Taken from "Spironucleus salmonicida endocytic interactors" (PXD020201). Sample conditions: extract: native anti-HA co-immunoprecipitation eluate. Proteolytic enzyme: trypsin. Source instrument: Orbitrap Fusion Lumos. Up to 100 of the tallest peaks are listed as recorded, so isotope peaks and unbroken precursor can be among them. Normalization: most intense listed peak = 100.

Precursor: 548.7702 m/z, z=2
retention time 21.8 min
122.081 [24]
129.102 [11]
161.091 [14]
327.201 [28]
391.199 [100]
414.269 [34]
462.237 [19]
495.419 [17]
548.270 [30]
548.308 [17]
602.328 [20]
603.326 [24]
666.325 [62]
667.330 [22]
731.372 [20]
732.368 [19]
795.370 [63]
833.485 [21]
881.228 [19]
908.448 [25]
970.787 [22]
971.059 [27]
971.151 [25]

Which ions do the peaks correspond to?
391.199 y(3) +PM[+15.9949]K, 462.237 y(4) +A, 666.325 y(6) +GF, 795.370 y(7) +E, 908.448 y(8) +L, 129.102 y(1)-H2O, 327.201 y(3)-CH4SO, 602.328 y(6)-CH4SO, 731.372 y(7)-CH4SO, 161.091 a(2), 667.330 y(6) iso1, 732.368 y(7)-CH4SO iso1

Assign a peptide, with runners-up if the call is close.
STLEGFAPM[+15.9949]K
ID confidence: 0.99
Could also be: none in contention

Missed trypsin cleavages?
None.

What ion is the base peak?
At m/z 391.199: y(3), corresponding to the last 3 residues (PMK), charge 1+.

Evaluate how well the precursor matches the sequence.
A theoretical m/z of 548.7708 puts the error at -1.1 ppm.

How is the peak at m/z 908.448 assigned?
For m/z 908.448, the assignment is y(8): the last 8 residues (LEGFAPMK), charge 1+.